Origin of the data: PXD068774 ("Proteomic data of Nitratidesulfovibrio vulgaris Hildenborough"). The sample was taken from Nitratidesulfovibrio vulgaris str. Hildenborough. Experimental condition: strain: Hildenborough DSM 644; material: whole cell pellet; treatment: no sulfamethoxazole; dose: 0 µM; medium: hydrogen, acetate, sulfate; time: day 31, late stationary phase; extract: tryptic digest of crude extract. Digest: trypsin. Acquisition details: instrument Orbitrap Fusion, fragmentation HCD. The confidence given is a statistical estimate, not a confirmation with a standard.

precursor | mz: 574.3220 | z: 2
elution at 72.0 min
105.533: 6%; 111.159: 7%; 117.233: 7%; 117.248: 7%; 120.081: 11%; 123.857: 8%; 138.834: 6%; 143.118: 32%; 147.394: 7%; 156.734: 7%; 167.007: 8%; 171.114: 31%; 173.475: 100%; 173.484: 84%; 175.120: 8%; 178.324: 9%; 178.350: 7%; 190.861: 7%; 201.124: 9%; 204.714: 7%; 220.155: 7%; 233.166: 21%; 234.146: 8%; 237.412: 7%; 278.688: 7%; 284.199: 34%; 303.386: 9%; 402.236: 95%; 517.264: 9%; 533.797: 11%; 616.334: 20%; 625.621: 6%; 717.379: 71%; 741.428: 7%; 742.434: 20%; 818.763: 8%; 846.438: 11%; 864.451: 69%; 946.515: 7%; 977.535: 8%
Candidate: GLLFTVDPASK
Probability correct: 0.99
Could also be: n/a
Theoretical neutral mass: 1146.6285 Da
Share of listed intensity explained: 51%
Marked peaks:
y(2)	234.146
y(4)	402.236
y(5)	517.264
y(6)	616.334
y(7)	717.379
y(8)	864.451
y(9)	977.535
b(2)	171.114
b(3)	284.199
y(8)-H2O	846.438
a(2)	143.118
internal-TV	201.124
immonium F	120.081